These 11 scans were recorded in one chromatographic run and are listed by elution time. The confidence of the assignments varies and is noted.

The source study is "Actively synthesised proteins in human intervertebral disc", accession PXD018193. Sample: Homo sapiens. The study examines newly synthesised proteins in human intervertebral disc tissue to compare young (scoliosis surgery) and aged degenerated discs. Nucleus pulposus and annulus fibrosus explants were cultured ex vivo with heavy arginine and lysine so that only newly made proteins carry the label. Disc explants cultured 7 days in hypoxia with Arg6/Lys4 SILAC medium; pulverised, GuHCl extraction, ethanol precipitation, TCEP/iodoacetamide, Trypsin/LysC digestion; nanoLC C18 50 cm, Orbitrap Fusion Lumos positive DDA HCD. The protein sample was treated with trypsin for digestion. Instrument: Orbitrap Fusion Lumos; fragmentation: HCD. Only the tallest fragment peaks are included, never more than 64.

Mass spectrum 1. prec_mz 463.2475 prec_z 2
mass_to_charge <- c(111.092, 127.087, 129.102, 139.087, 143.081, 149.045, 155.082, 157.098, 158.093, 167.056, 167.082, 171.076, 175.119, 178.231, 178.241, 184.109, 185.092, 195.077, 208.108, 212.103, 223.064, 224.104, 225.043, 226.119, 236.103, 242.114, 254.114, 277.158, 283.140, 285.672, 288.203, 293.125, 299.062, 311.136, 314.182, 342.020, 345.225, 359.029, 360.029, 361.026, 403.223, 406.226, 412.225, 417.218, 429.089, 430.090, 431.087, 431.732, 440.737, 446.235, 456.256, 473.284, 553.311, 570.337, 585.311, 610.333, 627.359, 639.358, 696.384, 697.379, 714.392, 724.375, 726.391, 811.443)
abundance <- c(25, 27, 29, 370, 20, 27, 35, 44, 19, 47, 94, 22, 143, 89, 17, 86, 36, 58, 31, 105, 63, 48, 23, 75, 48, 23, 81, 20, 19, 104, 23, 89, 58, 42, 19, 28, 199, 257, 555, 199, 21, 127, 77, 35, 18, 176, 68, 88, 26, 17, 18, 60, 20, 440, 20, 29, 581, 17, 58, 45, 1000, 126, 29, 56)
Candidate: [+57.0215]-GPSGPQGIR
Match probability: 0.85
Other possibilities: another sequence or form (0.15)
Peaks accounted for: 714.392: y7, 627.359: y6, 570.337: y5, 345.225: y3, 175.119: y1, 406.226: y8++, 212.103: b2, 285.672: y5++, 167.082: int. PS-H2O, 184.109: a2, 226.119: int. PQ, 473.284: y4, 696.384: y7-H2O, 811.443: y8, 224.104: int. PSG-H2O, 157.098: int. PS-CO, 185.092: int. PS, 155.082: int. GP, 610.333: y6-NH3, 127.087: int. GP-CO, 242.114: int. PSG, 288.203: y2, 553.311: y5-NH3, 277.158: y5-NH3++, 314.182: y6++, 283.140: int. GPQ, 158.093: y1-NH3, 456.256: y4-NH3

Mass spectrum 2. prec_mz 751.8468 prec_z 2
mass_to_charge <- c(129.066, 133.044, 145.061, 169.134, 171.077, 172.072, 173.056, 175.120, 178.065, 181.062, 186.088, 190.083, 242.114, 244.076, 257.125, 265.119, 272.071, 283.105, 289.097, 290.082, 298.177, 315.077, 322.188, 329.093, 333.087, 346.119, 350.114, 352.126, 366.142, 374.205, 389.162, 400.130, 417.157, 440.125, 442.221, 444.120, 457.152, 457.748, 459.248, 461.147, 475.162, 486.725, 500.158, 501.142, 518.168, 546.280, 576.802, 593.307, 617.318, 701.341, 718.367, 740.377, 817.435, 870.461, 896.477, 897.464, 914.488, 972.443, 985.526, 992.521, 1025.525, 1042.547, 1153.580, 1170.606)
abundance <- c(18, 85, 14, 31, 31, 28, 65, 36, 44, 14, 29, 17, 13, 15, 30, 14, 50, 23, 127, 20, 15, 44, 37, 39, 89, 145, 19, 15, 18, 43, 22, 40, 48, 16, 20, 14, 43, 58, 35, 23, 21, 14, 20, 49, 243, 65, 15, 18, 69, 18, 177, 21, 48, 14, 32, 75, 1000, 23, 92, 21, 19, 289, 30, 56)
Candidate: [+43.0058]-EC[+57.0215]QGAPVTASHFR
Match probability: 0.90
Peaks accounted for: 914.488: y8, 1042.547: y10, 518.168: b4, 718.367: y6, 346.119: int. C[+57.0215]QG, 289.097: int. C[+57.0215]Q, 985.526: y9, 333.087: b2, 133.044: C(cam) immonium, 897.464: y8-NH3, 617.318: y5, 173.056: b1, 546.280: y4, 457.748: y8++, 1170.606: y11, 501.142: b4-NH3, 817.435: y7, 417.157: int. C[+57.0215]QGA, 315.077: b2-H2O, 322.188: y2, 175.120: y1, 459.248: y3, 896.477: y8-H2O, 257.125: int. QGA, 1153.580: y11-NH3, 186.088: int. QG, 461.147: b3, 442.221: y3-NH3, 500.158: b4-H2O, 1025.525: y10-NH3, 129.066: int. GA, 593.307: int. PVTASH, 701.341: y6-NH3, 576.802: y11-H2O++, 298.177: int. PVT, 444.120: b3-NH3, 145.061: a1

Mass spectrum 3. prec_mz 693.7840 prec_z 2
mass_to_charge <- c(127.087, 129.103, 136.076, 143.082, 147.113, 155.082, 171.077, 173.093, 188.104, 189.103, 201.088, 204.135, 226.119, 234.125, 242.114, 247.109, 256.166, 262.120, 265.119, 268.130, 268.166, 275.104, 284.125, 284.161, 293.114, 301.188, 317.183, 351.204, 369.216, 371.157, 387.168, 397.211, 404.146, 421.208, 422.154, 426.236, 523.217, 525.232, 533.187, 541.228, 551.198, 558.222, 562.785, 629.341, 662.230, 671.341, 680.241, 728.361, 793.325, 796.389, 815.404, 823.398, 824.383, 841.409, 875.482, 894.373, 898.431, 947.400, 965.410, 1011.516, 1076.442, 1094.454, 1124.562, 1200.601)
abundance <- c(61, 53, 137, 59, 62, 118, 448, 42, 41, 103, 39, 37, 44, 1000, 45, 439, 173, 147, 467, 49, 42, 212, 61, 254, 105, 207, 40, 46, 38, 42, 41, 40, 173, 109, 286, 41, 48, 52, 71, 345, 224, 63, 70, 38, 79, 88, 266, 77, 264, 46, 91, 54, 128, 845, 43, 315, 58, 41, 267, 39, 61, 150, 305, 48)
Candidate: unidentified

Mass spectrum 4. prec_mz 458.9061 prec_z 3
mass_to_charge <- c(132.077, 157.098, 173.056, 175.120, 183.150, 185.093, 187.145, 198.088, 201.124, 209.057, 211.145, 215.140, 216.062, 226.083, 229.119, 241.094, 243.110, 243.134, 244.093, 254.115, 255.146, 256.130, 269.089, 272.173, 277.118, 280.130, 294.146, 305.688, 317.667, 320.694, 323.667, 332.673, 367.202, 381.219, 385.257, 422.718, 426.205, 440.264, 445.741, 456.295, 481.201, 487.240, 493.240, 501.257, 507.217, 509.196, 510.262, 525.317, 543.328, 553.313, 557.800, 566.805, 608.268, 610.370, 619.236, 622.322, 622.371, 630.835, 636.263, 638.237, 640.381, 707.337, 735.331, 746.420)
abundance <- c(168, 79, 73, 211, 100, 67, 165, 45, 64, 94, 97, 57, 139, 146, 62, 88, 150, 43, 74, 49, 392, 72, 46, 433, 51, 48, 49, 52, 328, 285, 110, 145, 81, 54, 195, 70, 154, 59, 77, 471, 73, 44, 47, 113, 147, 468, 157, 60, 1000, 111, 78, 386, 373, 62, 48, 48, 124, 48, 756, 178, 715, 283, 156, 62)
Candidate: NQLEEVPSALPR with a sodium ion in place of a proton (+21.982 Da); the site is not settled
Match probability: 0.90
Peaks accounted for: 543.328: y5, 636.263: b5, 640.381: y6, 456.295: y4, 272.173: y2, 255.146: y2-NH3, 566.805: y10++, 608.268: a5, 320.694: y6++, 707.337: a6, 175.120: y1, 385.257: y3, 510.262: y9++, 735.331: b6, 243.110: b2, 507.217: b4, 226.083: b2-NH3, 622.371: y6-H2O, 501.257: y9-H2O++, 183.150: int. LP-CO, 211.145: int. LP, 157.098: int. PS-CO, 557.800: y10-H2O++, 256.130: int. PSA, 185.093: int. PS, 201.124: int. EV-CO, 229.119: int. EV, 525.317: y5-H2O, 619.236: b5-NH3, 630.835: y11++, 622.322: y11-NH3++

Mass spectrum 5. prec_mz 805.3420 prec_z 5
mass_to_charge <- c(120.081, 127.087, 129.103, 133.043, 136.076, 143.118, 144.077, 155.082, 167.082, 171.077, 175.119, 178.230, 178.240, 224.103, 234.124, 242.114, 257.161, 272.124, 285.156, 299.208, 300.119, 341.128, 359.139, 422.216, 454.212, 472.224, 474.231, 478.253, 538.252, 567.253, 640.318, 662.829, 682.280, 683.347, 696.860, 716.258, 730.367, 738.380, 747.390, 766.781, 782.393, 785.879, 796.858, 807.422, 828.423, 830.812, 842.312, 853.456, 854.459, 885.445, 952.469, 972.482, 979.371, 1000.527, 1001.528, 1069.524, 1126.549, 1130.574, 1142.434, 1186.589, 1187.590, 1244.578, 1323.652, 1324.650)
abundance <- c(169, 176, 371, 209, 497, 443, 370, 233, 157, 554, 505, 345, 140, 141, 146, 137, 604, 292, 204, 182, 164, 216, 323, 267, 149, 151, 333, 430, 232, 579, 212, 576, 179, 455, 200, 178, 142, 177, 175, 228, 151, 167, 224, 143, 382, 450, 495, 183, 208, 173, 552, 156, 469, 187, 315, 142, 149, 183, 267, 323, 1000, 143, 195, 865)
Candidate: C[+57.0215]PTLKPPQHGYLTC[+57.0215]TSAGDNYGATC[+57.0215]EYHC[+57.0215]DGGYDR via the M+1 peak
Match probability: 0.90
Peaks accounted for: 567.253: y5, 175.119: y1, 136.076: Y immonium, 842.312: y7, 979.371: y8, 830.812: y14++, 359.139: b3, 1142.434: y9, 766.781: y12++, 341.128: b3-H2O, 640.318: b11++, 133.043: a1, 696.860: b12++, 682.280: y6, 716.258: y11++, 738.380: b13-H2O++, 747.390: b13++, 472.224: b4, 454.212: b4-H2O

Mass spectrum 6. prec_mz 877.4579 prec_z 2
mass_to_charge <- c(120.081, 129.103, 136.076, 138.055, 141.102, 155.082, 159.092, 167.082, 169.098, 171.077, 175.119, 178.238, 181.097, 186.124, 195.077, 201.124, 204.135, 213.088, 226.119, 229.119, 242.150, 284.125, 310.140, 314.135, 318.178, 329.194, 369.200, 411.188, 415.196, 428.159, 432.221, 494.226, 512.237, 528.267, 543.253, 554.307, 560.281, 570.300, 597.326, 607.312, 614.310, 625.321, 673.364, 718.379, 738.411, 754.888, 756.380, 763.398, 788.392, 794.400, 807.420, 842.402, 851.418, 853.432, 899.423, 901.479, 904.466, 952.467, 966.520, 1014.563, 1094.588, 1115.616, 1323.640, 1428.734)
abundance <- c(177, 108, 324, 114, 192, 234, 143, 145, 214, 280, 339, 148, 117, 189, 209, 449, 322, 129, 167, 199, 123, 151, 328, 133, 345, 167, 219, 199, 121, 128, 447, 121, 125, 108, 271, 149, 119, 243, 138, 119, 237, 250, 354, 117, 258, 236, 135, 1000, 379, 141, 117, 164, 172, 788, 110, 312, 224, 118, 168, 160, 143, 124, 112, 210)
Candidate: none found

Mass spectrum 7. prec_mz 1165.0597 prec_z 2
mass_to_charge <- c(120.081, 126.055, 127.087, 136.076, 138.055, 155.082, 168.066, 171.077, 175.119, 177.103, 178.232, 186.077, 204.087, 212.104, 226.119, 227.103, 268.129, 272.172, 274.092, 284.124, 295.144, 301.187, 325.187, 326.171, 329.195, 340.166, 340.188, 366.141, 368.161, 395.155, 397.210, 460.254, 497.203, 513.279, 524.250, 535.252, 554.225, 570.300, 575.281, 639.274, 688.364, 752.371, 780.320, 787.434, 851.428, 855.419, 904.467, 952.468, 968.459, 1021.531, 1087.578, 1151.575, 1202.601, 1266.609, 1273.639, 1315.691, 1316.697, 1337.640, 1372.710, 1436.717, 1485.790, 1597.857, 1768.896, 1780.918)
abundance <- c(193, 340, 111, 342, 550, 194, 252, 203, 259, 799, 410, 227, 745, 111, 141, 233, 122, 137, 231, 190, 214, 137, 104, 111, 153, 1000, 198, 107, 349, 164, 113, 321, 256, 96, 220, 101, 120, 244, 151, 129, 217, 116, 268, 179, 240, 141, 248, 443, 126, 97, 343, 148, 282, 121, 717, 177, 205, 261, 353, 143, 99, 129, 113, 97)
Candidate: [+57.0215]-FYEGPELVADSNVVLDTTM[+15.9949]R
Match probability: 0.75
Other possibilities: another sequence or form (0.25)
Peaks accounted for: 340.166: a2, 177.103: a1, 1273.639: y12-CH4SO, 1372.710: y13-CH4SO, 368.161: b2, 1087.578: y10-CH4SO, 136.076: Y immonium, 460.254: y4-CH4SO, 1202.601: y11-CH4SO, 780.320: b6, 1337.640: y12, 175.119: y1, 497.203: b3, 851.428: y7, 524.250: y4, 688.364: y6-CH4SO, 340.188: int. PEL, 120.081: F immonium, 284.124: int. EGP, 787.434: y7-CH4SO, 575.281: y5-CH4SO, 1151.575: y10, 1436.717: y13, 639.274: y5, 1266.609: y11, 554.225: b4, 397.210: int. GPEL, 1485.790: y14-CH4SO

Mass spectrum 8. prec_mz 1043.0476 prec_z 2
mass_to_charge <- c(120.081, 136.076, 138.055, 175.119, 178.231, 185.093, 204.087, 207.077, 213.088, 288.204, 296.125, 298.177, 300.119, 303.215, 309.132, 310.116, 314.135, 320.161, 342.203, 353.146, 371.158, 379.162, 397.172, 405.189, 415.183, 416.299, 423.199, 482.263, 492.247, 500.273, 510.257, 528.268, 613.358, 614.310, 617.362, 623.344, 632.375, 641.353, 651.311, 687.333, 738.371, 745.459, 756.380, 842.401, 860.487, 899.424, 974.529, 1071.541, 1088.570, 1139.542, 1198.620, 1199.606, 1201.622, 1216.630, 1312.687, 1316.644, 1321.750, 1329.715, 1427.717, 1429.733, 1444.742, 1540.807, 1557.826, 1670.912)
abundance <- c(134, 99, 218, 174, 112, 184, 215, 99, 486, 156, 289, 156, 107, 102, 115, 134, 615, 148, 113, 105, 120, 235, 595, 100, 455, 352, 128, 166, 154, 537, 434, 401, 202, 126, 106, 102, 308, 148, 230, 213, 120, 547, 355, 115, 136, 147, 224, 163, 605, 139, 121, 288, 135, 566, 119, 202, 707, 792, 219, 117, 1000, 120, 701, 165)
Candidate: PDTTLLDLQNNDISELRK
Match probability: 0.98
Peaks accounted for: 1444.742: y12, 1329.715: y11, 1557.826: y13, 314.135: b3, 1088.570: y9, 397.172: b4-H2O, 1216.630: y10, 745.459: y6, 500.273: a5, 213.088: b2, 415.183: b4, 510.257: b5-H2O, 528.268: b5, 756.380: b7, 416.299: y3, 632.375: y5, 296.125: b3-H2O, 1199.606: y10-NH3, 974.529: y8, 1427.717: y12-NH3, 613.358: a6, 185.093: a2, 1670.912: y14, 1071.541: y9-NH3, 641.353: b6, 860.487: y7, 1198.620: y10-H2O, 738.371: b7-H2O, 1540.807: y13-NH3, 1312.687: y11-NH3, 342.203: int. LLD, 623.344: b6-H2O, 303.215: y2

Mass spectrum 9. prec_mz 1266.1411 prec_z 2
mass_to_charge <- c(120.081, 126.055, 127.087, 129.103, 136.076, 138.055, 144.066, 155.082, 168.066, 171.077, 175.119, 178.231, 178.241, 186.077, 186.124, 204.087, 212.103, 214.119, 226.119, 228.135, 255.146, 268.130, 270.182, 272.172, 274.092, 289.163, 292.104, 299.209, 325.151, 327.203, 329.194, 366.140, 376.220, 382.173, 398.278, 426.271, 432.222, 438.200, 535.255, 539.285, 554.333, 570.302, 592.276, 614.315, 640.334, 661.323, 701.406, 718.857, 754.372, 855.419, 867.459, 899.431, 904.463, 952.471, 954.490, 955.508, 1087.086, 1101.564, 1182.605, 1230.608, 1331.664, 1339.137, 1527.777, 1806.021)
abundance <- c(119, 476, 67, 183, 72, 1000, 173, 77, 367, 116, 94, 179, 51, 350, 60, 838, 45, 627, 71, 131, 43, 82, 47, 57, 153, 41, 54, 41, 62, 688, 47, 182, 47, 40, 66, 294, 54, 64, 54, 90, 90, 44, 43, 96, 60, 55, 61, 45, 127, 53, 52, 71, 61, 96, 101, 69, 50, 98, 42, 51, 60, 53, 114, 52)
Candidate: [+57.0215]-VGLVQFSDTPVTEFSLNTYQTK
Match probability: 0.75
Other possibilities: another sequence or form (0.25)
Peaks accounted for: 327.203: b3, 214.119: b2, 426.271: b4, 129.103: a1, 754.372: y6, 120.081: F immonium, 1527.777: y13, 954.490: y8, 1101.564: b10, 539.285: y4, 554.333: b5, 136.076: Y immonium, 398.278: a4, 701.406: b6, 640.334: y5, 186.124: a2, 1331.664: y11, 661.323: int. PVTEFS, 867.459: y7, 1230.608: y10, 270.182: int. GLV, 376.220: y3, 1182.605: b11-H2O, 299.209: a3

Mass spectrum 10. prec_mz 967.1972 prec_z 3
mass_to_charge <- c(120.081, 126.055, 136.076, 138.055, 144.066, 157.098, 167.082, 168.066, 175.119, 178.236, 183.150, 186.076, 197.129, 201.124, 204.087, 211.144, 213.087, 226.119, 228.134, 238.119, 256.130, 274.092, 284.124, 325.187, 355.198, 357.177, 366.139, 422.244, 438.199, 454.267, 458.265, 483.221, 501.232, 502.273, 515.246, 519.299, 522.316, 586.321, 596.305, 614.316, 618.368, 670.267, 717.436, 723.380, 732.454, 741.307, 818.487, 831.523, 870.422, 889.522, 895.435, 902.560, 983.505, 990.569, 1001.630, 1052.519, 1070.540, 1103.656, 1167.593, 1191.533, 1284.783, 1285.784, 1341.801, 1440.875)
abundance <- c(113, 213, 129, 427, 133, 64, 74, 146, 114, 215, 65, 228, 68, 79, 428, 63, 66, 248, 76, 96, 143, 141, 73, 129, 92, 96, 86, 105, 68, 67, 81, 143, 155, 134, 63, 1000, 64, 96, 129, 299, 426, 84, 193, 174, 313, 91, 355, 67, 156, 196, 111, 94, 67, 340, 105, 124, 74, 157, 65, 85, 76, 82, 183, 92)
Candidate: VGSAADIPINISETDLSLLTATVVPPSGR[+6.0201]
Match probability: 0.90
Peaks accounted for: 519.299: y5, 618.368: y6, 818.487: y8, 990.569: y10, 614.316: b7, 226.119: b3-H2O, 889.522: y9, 717.436: y7, 1103.656: y11, 501.232: b6, 483.221: b6-H2O, 502.273: y5-NH3, 325.187: int. PIN, 596.305: b7-H2O, 422.244: y4, 586.321: a7, 201.124: int. IS, 228.134: int. IN, 197.129: int. VP, 183.150: int. IP-CO, 157.098: b2, 211.144: int. IP

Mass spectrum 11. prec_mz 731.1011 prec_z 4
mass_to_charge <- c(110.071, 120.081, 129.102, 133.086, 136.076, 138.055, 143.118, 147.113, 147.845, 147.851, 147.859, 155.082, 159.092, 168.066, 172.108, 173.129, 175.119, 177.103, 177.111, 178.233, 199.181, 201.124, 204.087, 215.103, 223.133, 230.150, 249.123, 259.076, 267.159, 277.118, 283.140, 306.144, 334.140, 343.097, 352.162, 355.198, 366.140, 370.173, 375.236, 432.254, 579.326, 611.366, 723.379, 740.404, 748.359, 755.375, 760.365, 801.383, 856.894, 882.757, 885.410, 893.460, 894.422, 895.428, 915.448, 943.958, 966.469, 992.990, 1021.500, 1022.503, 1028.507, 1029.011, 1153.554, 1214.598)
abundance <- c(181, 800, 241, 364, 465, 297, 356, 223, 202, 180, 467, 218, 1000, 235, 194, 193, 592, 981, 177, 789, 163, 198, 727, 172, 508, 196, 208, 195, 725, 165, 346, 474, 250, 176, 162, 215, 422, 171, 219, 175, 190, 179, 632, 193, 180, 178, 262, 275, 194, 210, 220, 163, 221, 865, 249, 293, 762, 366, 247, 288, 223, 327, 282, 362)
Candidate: [+57.0215]-FEPGQSYAGVVQYSHSQMQEHVSLR
Match probability: 0.30
Other possibilities: another sequence or form (0.70)
Peaks accounted for: 177.103: a1, 120.081: F immonium, 723.379: y6-NH3, 175.119: y1, 306.144: a2, 136.076: Y immonium, 992.990: y17++, 1214.598: y10, 283.140: int. PGQ, 1029.011: y18++ iso1, 1153.554: y20++, 801.383: y13++, 334.140: b2, 1028.507: y18++, 375.236: y3, 856.894: y14-NH3++, 740.404: y6, 110.071: H immonium, 611.366: y5, 370.173: int. PGQS